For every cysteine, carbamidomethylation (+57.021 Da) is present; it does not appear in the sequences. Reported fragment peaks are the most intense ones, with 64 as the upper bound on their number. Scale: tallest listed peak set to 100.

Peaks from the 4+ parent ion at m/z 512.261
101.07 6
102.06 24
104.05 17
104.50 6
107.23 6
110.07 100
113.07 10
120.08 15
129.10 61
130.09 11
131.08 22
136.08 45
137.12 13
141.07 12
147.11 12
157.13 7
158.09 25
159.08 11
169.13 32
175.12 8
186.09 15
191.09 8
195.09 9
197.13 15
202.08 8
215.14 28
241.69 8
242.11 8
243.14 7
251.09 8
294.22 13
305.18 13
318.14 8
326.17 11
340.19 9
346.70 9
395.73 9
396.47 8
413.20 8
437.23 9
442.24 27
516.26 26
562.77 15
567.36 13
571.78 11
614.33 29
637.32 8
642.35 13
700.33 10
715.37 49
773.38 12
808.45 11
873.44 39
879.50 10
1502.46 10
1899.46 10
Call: TKPVESMLEGTGTTTAHGTK (90%)
Calculated monoisotopic mass: 2045.0099 Da
Explained intensity: 50%
Cleavages seen: 9 of 19
Source protein: Solute carrier family 7 member 14 (SLC7A14, Q8TBB6)
Location: 29-48
Species: Homo sapiens
Assigned peaks: 102.06: imm. E, 104.05: imm. M, 110.07: imm. H, 129.10: y1-H2O, 130.09: y1-NH3, 147.11: y1, 305.18: y3, 326.17: int. PVE, 413.20: int. PVES, 437.23: y9^2, 442.24: y4, 516.26: y11^2, 571.78: y12-H2O^2, 614.33: y6, 637.32: y13^2, 642.35: b6, 715.37: y7, 773.38: b7, 873.44: y9

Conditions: The material is from Homo sapiens. Sample conditions: material: cultured cells; method: SILAC triplex (light, medium, heavy), Q Exactive HCD DDA; mixed cell types: embryonic stem cells, embryonic stem cell-derived MSC, bone marrow-derived MSC; extract: cytosolic protein fraction; fraction: 7. Protease for the digest: trypsin. For these spectra the fragmentation method was HCD.